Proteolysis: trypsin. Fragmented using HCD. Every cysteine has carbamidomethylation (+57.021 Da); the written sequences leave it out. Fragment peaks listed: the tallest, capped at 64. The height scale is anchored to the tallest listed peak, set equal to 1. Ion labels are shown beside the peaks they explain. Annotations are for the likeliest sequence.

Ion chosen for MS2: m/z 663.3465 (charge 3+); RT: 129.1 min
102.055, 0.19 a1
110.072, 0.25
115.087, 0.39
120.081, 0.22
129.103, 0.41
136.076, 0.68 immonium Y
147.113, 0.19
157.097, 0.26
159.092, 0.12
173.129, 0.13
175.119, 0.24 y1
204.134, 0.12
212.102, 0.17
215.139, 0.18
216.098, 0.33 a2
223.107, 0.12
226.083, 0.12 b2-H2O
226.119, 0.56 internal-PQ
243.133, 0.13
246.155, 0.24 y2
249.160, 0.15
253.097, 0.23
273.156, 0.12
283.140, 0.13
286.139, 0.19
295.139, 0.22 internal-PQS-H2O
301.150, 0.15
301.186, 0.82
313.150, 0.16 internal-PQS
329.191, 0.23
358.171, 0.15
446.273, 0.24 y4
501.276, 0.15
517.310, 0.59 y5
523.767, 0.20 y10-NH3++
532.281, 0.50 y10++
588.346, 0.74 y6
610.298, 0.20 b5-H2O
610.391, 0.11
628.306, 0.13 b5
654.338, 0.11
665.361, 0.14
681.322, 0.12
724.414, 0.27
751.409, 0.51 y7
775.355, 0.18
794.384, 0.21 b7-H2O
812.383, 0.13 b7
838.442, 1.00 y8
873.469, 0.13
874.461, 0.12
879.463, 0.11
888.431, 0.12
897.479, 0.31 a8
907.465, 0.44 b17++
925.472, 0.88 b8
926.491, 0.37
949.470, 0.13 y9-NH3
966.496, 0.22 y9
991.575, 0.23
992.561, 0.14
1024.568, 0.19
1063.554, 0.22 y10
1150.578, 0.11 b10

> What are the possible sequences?
ENDLRPSLPQSYAATVAR
Confidence: near certain, 99%

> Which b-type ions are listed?
b5, b7, b8, b10 and b17.

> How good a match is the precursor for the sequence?
The theoretical m/z is 663.3447, which gives an error of +2.7 ppm.